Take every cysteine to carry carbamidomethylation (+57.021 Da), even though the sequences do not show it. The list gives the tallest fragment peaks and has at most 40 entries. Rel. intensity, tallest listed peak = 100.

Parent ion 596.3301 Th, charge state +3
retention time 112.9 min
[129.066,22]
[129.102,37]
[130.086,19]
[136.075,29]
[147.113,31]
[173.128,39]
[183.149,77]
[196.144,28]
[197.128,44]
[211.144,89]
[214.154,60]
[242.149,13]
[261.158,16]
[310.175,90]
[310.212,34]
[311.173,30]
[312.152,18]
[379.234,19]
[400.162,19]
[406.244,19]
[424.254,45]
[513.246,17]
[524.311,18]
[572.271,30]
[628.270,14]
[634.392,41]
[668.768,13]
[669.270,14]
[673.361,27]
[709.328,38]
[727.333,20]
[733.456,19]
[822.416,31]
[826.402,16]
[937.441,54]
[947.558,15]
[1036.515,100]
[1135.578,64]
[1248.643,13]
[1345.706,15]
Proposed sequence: QISIPLVVDIHFDYK (prob. 0.99)
Modified residues: none
Explained intensity: 80%
Backbone bonds with an ion: 11 of 14
Protein match: 4-hydroxy-3-methylbut-2-en-1-yl diphosphate synthase (flavodoxin) (ispG, A0ABM5LZ20)
Taxon: Bacillus atrophaeus
Neutral mass: 1785.968 Da
Peak annotations: 147.113 -> y1 +K, 310.175 -> y2 +Y, 572.271 -> y4 +FD, 709.328 -> y5 +H, 822.416 -> y6 +I, 937.441 -> y7 +D, 1036.515 -> y8 +V, 1135.578 -> y9 +V, 1248.643 -> y10 +L, 1345.706 -> y11 +P, 673.361 -> y11^2, 242.149 -> b2 +QI, 129.102 -> y1-H2O, 130.086 -> y1-NH3, 311.173 -> b3-H2O, 312.152 -> b3-NH3, 424.254 -> b4-H2O, 634.392 -> b6-H2O, 733.456 -> b7-H2O, 947.558 -> b9-H2O, 214.154 -> a2, 183.149 -> int. IP-CO, 211.144 -> int. IP, 310.212 -> int. PLV, 400.162 -> int. HFD, 513.246 -> int. DIHF, 524.311 -> int. PLVVD, 136.075 -> Imm-Y

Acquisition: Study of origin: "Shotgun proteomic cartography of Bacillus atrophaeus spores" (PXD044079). The biological source of the sample is Bacillus atrophaeus ATCC 9372. Recorded for this sample: strain: ATCC 9372; material: spores; extract: SDS-PAGE single band, trypsin digest. Cleaved with trypsin. Instrument: Q Exactive HF.